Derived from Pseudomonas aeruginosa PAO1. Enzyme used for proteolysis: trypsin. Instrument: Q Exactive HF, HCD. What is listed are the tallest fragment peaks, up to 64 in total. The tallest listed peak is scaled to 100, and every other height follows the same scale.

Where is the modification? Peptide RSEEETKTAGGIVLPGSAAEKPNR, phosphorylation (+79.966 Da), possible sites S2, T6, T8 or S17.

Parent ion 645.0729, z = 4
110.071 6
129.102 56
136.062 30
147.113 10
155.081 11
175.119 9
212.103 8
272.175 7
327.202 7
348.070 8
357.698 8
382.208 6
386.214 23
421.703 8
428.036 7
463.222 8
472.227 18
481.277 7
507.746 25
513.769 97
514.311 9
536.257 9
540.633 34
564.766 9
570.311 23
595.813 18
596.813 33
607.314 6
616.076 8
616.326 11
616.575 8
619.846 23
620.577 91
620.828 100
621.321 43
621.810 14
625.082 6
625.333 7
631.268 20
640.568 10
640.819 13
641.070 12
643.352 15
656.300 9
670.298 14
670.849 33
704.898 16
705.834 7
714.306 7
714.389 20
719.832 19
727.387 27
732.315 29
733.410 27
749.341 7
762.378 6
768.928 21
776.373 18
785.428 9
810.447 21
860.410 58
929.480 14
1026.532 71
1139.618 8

The modification sits at T8, so the peptide is RSEEETKT[+79.9663]AGGIVLPGSAAEKPNR. ion(s): b6 at 732.315 and b7 at 860.410 | fits: T8 | does not fit: T6. The observation of b5 at 631.268, b6 at 732.315 and b7 at 860.410 is consistent with T8 and inconsistent with S2. The evidence from y10++ at 513.769, y15++ at 733.410 and y10 at 1026.532 fits T8 and not S17.

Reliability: fairly confident
Interpreted peaks: 155.081 = PG internal; 175.119 = y1; 212.103 = PN internal; 327.202 = GGIV internal; 357.698 = y6++; 386.214 = y3; 421.703 = b7-H2O++; 472.227 = b8-H3PO4++; 507.746 = b9-H3PO4++; 513.769 = y10++; 514.311 = y4; 536.257 = b10-H3PO4++; 564.766 = b11-H3PO4++; 570.311 = y11++; 619.846 = y12++; 620.577 = parent-H3PO4++++; 620.828 = parent-H3PO4++++ iso1; 631.268 = b5; 640.568 = parent-H2O++++; 640.819 = parent-NH3++++; 641.070 = parent-NH3++++ iso1; 643.352 = y5; 670.298 = b12++; 670.849 = b13-H3PO4++; 704.898 = y14++; 714.306 = b6-H2O; 714.389 = y6; 719.832 = b13++; 727.387 = b14-H3PO4++; 732.315 = b6; 733.410 = y15++; 768.928 = y16++; 776.373 = b14++; 785.428 = y7; 810.447 = y17-H3PO4++; 860.410 = b7; 929.480 = y9; 1026.532 = y10; 1139.618 = y11